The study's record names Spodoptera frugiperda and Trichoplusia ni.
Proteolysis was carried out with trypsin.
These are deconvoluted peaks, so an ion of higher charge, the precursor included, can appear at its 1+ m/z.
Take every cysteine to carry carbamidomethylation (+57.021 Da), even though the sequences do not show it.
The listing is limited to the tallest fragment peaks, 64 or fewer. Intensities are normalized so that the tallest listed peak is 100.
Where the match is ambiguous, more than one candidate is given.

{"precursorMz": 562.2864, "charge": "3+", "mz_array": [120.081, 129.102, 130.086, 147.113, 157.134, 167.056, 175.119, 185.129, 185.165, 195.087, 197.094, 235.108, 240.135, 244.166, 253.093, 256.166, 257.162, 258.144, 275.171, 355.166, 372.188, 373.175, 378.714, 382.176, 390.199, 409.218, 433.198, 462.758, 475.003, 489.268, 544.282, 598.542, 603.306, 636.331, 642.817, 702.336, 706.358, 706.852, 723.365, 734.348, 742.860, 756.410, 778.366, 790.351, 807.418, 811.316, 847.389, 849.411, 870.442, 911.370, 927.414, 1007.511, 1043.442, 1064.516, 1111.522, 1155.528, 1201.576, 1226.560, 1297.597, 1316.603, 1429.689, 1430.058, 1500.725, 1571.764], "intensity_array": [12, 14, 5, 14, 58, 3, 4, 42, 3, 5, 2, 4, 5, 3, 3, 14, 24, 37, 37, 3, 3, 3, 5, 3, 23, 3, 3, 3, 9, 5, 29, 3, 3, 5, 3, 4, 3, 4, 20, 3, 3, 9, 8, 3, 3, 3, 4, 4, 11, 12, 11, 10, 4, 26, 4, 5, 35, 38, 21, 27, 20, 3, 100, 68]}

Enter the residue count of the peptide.
A total of 15 residues.

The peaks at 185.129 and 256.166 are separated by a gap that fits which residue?
For a gap of 71.037, the match is alanine (A), with residue mass 71.037.

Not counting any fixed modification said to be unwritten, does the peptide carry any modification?
No modification to report.

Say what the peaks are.
147.113 y1 | 275.171 y2 | 390.199 y3 | 489.268 y4 | 636.331 y5 | 723.365 y6 | 870.442 y7 | 1064.516 y9 | 1201.576 y10 | 1316.603 y11 | 1429.689 y12 | 1500.725 y13 | 1571.764 y14 | 185.129 b2 | 256.166 b3 | 129.102 y1-18 | 130.086 y1-17 | 257.162 y2-18 | 258.144 y2-17 | 372.188 y3-18 | 373.175 y3-17 | 157.134 a2 | 195.087 int. HG | 235.108 int. FS | 253.093 int. DH | 382.176 int. FSF | 120.081 imm. F

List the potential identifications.
LAAIDHGHFSFVDQK, 99%